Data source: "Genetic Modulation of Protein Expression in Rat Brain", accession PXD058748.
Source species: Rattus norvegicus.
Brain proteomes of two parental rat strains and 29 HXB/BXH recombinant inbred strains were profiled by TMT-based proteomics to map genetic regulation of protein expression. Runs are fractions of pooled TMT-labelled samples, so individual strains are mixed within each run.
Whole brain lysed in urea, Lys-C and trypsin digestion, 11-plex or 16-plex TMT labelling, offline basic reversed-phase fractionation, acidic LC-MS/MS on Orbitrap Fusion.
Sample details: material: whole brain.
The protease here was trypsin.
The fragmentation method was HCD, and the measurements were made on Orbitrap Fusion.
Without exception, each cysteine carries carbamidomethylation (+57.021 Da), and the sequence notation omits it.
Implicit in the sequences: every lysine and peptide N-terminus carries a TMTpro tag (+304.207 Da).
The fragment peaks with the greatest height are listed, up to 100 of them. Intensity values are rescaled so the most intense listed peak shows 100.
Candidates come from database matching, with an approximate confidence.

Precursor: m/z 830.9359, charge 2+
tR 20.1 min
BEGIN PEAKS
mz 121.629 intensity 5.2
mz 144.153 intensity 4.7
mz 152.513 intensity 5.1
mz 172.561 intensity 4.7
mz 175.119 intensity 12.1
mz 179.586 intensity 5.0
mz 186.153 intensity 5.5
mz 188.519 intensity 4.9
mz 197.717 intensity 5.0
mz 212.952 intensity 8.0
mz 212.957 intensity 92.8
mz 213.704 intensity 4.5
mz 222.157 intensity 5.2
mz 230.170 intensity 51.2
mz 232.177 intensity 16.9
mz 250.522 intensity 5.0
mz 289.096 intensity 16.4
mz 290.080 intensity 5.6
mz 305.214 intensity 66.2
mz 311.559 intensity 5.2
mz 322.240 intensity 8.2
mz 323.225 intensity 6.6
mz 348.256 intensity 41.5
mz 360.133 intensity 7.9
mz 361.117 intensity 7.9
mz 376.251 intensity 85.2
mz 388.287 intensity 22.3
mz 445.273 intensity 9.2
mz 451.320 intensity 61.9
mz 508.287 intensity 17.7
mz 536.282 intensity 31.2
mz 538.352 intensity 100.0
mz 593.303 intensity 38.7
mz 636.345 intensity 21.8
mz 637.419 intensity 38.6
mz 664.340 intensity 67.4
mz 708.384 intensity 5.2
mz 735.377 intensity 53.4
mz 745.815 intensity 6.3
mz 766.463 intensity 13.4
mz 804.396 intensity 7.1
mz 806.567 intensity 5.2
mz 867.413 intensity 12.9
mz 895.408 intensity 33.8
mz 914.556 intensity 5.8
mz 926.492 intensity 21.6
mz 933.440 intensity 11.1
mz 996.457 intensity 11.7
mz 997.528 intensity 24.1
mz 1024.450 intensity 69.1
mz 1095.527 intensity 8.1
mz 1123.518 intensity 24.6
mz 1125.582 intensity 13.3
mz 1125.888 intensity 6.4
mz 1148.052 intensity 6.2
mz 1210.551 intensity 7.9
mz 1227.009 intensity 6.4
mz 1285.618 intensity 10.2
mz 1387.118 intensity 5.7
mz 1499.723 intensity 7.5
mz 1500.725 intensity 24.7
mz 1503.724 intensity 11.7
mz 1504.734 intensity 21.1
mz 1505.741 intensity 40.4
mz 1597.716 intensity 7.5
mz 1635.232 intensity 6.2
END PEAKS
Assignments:
y1 +K 451.320
y2 +S 538.352
y3 +V 637.419
y4 +E 766.463
y5 +C 926.492
y6 +A 997.528
y8 +GA 1125.582
y9 +C 1285.618
b1 +A 376.251
b2 +C 536.282
b3 +G 593.303
b4 +A 664.340
b5 +A 735.377
b6 +C 895.408
b7 +E 1024.450
b8 +V 1123.518
b9 +S 1210.551
a1 348.256
a2 508.287
a4 636.345
a6 867.413
a7 996.457
a8 1095.527
CGA internal 289.096
CE internal 290.080
CGAA internal 360.133
ACE internal 361.117
tag ion 305.214
Assignment: ACGAACEVSK
Certainty: 99%
Mods: only the fixed ones
Precursor error: +0.2 ppm
Matched intensity: 66%
Bond coverage: 9 of 9